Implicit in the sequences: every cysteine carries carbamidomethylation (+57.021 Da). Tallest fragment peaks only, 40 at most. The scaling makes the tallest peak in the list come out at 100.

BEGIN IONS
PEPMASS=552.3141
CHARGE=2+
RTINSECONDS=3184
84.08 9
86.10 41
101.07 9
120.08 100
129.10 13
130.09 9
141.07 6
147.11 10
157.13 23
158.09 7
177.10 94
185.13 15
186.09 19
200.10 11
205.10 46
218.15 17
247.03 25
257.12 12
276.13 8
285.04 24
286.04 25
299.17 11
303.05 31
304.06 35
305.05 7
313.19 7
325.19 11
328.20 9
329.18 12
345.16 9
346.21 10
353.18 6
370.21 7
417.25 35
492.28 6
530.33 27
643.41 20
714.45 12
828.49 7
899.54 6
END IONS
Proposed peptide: GFANALIAQAK
Confidence in the match: 0.99
Alternatives: none
Monoisotopic mass: 1102.6135 Da | Cleavages seen: 9 of 10 | Measured neutral mass: 1102.614 Da | Order not fixed by the main ion series: G1-F2
Labelled peaks:
84.08,imm(K-NH3)
86.10,imm(L/I)
101.07,imm(Q)
120.08,imm(F)
129.10,y1-H2O
130.09,y1-NH3
147.11,y1
157.13,int. AL-CO
158.09,int. AN-CO
177.10,a2
185.13,int. AL
186.09,int. AN
200.10,int. AQ
205.10,b2
218.15,y2
257.12,int. ANA
276.13,b3
299.17,int. NAL
313.19,int. IAQ
328.20,y3-H2O
329.18,y3-NH3
346.21,y3
370.21,int. ANAL
417.25,y4
530.33,y5
643.41,y6
714.45,y7
828.49,y8
899.54,y9

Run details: Peptides were generated by digestion with trypsin. Note that the data were acquired on Q Exactive with HCD fragmentation.